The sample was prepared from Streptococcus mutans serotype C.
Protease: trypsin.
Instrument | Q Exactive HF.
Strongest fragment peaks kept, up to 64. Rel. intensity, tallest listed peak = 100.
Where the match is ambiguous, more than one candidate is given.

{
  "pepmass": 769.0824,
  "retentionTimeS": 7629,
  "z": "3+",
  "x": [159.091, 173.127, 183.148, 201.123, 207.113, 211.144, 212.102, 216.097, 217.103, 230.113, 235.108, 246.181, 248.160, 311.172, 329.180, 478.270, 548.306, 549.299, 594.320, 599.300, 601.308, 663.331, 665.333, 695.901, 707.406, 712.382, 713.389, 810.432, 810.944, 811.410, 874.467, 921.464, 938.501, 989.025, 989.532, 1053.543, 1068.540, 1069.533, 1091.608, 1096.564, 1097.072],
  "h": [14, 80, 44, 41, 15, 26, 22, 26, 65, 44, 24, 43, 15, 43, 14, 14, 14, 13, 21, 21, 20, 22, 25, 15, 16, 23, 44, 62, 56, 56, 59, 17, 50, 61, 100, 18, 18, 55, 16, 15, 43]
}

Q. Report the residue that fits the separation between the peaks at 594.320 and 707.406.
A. A difference of 113.086 is observed; it matches leucine or isoleucine (L/I), residue mass 113.084.

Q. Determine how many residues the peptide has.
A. The peptide is 19 residues long.

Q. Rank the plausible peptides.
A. ISQTQQTQWLRDIINSFVK (99%)

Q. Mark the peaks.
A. imm W at 159.091, a2 at 173.127, b2 at 201.123, y2 at 246.181, b3-18 at 311.172, b3 at 329.180, y5 at 594.320, y11^2+ at 695.901, y6 at 707.406, y13^2+ at 810.432, y14^2+ at 874.467, y15^2+ at 938.501, y16^2+ at 989.025, y16^2+ iso1 at 989.532, y9 at 1091.608, y18^2+ at 1096.564

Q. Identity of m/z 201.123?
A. That's b2 at m/z 201.123, in other words the first 2 residues (IS), charge 1+.